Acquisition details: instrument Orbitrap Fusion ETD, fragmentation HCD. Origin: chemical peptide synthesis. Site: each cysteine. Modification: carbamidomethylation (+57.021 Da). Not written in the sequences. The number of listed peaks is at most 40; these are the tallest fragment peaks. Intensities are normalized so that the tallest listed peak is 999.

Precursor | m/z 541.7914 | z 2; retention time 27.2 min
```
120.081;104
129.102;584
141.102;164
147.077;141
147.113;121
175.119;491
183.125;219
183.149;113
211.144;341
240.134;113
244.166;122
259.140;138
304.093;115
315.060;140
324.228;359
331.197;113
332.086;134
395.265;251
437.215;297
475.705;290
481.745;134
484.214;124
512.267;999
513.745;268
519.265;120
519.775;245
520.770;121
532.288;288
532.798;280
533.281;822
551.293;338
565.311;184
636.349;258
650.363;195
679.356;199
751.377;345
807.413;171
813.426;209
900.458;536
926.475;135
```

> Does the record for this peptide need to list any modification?
Yes. Modification(s): an acetaldehyde adduct on the N-terminus.

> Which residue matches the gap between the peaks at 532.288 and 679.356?
The gap comes to 147.068. The residue that fits is phenylalanine (F), residue mass 147.068.

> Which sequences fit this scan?
1. (+26.02)-RSYVFQTR (fairly high)

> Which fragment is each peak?
533.281: p-NH3(2+); 900.458: y7; 175.119: y1; 551.293: y4; 532.288: b4; 183.125: b1; 813.426: y6; 679.356: b5; 650.363: y5; 807.413: b6; 259.140: y2-NH3; 120.081: immonium F

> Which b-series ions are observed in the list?
b1, b4, b5 and b6.

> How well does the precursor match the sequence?
m/z calculated: 541.7907. Resulting error: +1.3 ppm.

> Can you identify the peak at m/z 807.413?
m/z 807.413 represents b6, namely the first 6 residues (RSYVFQ), charge 1+.